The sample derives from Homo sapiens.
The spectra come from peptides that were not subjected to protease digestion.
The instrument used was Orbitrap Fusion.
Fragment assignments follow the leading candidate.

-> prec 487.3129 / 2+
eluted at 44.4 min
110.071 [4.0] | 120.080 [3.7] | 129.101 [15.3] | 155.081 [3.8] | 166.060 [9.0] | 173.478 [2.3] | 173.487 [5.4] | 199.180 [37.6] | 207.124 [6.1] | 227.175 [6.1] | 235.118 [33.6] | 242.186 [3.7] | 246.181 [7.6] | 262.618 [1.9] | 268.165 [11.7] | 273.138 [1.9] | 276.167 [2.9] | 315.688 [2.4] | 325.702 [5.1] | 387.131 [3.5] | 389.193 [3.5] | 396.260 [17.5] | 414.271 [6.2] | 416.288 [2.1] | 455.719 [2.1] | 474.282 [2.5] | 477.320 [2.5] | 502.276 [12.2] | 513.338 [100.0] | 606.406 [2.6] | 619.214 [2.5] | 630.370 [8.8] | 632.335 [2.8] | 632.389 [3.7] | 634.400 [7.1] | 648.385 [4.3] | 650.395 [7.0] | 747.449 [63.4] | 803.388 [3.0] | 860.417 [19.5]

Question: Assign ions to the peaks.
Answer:
- 513.338: y5
- 747.449: y7
- 199.180: a2
- 235.118: int. PH
- 396.260: int. PGLK
- 502.276: int. PHPGL
- 268.165: int. PGL
- 630.370: int. PHPGLK
- 246.181: y2
- 650.395: y6
- 207.124: int. PH-CO
- 227.175: b2
- 325.702: y6^2
- 110.071: immonium H
- 155.081: int. PG
- 242.186: int. LK
- 389.193: int. PHPG
- 416.288: y4

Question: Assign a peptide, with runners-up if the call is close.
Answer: LLPHPGLKV
Est. probability: 99%

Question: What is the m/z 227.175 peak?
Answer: The identity of the m/z 227.175 peak is b2: the first 2 residues (LL), charge 1+.